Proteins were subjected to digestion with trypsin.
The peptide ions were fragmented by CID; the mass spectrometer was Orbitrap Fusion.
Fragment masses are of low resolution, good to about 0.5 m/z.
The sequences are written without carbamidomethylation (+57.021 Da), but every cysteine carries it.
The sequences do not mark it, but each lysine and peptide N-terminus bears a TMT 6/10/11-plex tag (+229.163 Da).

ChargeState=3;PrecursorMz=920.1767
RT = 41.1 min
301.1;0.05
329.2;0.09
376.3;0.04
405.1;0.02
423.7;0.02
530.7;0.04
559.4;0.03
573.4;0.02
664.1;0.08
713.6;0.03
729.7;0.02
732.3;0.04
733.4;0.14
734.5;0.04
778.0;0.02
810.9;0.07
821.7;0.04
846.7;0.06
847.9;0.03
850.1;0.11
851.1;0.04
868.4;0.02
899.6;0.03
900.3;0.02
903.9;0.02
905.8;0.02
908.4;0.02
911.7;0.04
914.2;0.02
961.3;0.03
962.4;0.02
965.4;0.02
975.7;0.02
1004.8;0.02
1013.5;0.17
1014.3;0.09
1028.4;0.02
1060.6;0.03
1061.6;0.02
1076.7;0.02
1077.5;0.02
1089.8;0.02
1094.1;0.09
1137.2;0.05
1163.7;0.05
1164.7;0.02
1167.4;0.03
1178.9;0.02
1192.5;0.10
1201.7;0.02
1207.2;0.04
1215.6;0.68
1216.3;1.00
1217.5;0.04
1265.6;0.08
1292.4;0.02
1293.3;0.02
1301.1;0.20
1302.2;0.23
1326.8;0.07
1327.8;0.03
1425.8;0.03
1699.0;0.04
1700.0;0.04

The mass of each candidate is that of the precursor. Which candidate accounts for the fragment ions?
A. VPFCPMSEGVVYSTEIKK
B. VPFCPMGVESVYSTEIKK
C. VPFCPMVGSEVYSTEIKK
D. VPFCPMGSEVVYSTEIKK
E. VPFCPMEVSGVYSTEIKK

The answer is C, VPFCPMVGSEVYSTEIKK.

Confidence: 99%
Peak labels: y1 at 376.3 | y3 at 846.7 | y3^2+ at 423.7 | y4 at 975.7 | y5 at 1076.7 | y6 at 1163.7 | y7 at 1326.8 | y7^2+ at 664.1 | y8 at 1425.8 | y8^2+ at 713.6 | y10^2+ at 821.7 | y11 at 1699.0 | y11^2+ at 850.1 | y12^2+ at 899.6 | y16^2+ at 1167.4 | y17^2+ at 1215.6 | b1 at 329.2 | b3 at 573.4 | b4 at 733.4 | b7 at 1060.6 | b17^2+ at 1192.5 | b16^2+ or y14^2+ at 1013.5 | b4 isotope at 734.5 | b7 isotope at 1061.6 | y5 isotope at 1077.5 | y6 isotope at 1164.7 | y7 isotope at 1327.8 | y11 isotope at 1700.0